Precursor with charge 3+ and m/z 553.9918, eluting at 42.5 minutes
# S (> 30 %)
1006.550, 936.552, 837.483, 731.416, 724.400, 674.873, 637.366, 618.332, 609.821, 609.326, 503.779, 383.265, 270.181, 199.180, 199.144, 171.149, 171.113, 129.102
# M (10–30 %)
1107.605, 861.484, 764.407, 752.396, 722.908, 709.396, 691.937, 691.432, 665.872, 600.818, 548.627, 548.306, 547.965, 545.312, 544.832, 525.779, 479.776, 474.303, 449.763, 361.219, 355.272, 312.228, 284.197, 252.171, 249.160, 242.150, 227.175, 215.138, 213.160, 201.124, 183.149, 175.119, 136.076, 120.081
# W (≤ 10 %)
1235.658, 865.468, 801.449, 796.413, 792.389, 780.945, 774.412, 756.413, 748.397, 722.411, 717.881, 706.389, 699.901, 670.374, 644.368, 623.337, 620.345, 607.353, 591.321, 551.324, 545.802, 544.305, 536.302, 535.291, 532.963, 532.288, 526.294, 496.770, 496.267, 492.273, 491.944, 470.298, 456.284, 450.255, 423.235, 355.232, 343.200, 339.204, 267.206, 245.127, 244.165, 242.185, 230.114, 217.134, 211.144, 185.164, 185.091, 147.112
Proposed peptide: VVIIQTPINMKTFR (99%)
Modified residues: none; Molecular formula: C76H130N20O19S; Matched intensity: 37%; Order taken from the database: P7-I8, N9-M10, T12-F13
Fragment annotation: immonium F (120.081), a2 (171.149), y1 (175.119), b2 (199.144), b3 (312.228), int. IQT (343.200), int. IIQ (355.232), y3 (423.235), y11+++ (450.255), int. IIQT (456.284), y8++ (503.779), y4 (551.324), y10-H2O++ (609.326), y10-NH3++ (609.821), y10++ (618.332), y11-H2O++ (665.872), y11++ (674.873), y12-H2O++ (722.411), y12-NH3++ (722.908), y12++ (731.416), y13++ (780.945), y6 (796.413), y8 (1006.550), y9 (1107.605), y10 (1235.658)

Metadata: Experimental condition: run type: standard. Ions fragmented via HCD. The sample consists of synthetic peptides.